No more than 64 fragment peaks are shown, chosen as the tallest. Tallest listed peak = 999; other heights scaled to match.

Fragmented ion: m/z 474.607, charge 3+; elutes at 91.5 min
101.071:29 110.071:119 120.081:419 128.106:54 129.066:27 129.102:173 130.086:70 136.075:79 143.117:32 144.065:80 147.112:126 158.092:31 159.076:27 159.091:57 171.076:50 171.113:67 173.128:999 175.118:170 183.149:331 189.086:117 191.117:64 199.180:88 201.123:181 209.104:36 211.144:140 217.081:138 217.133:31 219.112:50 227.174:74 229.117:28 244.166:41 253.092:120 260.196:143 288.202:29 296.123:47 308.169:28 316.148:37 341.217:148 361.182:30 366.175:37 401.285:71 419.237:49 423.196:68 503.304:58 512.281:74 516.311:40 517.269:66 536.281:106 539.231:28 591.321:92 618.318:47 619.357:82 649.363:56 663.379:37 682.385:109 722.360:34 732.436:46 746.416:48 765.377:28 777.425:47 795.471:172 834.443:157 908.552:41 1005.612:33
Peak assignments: y1 +K 147.112, y2 +I 260.196, y4 +HD 512.281, y6 +GI 682.385, y7 +L 795.471, y8 +I 908.552, y9 +P 1005.612, y9++ 503.304, b2 +SL 201.123, b3 +D 316.148, y1-H2O 129.102, y1-NH3 130.086, a2 173.128, int(GIH) 308.169, int(IHD) 366.175, int(GIHD) 423.196, Imm-H 110.071
Putative peptide: SLDTPILGIHDIK (prob. 99%)
Modifications: none | Chemical formula: C64H108N16O20 | Calculated monoisotopic mass: 1420.7926 Da | Intensity explained: 40%

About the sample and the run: Digestion: trypsin. Precursors were fragmented using HCD; instrument: Q Exactive.